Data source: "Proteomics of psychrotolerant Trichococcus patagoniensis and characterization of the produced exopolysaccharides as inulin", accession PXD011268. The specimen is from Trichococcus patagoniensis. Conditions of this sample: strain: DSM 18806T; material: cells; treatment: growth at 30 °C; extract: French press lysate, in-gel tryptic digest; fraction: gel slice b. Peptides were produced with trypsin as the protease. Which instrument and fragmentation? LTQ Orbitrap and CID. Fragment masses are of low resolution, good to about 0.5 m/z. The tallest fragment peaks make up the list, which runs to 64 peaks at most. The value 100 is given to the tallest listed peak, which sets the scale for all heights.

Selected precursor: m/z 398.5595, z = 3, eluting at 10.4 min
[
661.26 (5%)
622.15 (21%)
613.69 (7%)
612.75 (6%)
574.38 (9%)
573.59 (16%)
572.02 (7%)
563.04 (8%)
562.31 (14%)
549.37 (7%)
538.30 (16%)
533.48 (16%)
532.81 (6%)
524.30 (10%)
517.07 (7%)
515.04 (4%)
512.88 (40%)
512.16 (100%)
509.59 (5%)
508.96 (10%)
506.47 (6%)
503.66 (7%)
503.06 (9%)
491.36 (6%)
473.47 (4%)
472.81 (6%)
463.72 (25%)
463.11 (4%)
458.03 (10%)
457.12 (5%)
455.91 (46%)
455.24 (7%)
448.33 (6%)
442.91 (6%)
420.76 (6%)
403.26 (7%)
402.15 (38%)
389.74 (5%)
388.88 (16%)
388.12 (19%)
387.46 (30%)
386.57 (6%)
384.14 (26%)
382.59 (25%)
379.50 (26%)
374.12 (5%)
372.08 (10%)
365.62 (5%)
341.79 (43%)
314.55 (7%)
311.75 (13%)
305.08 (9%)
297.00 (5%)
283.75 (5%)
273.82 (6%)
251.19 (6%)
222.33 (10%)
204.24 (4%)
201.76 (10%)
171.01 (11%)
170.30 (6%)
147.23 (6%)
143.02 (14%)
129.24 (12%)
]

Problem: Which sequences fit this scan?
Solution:
- GLLHKQDPTGK (0.99)

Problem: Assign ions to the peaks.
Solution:
143.02 a2
147.23 y1
171.01 b2
201.76 y4 2+
204.24 y2
305.08 y3
341.79 y9 3+
384.14 y4-H2O
387.46 y7 2+
402.15 y4
455.91 y8 2+
512.16 y9 2+
524.30 b10 2+
549.37 b5

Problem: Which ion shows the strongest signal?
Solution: The identity of the m/z 512.16 peak is y9 2+: the last 9 residues (LHKQDPTGK), charge 2+.

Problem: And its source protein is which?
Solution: Phospho-2-dehydro-3-deoxyheptonate aldolase (C8U37_11281, A0A2T5IJ43), residues 100 to 110.

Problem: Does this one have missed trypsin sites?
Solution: 1, after K5.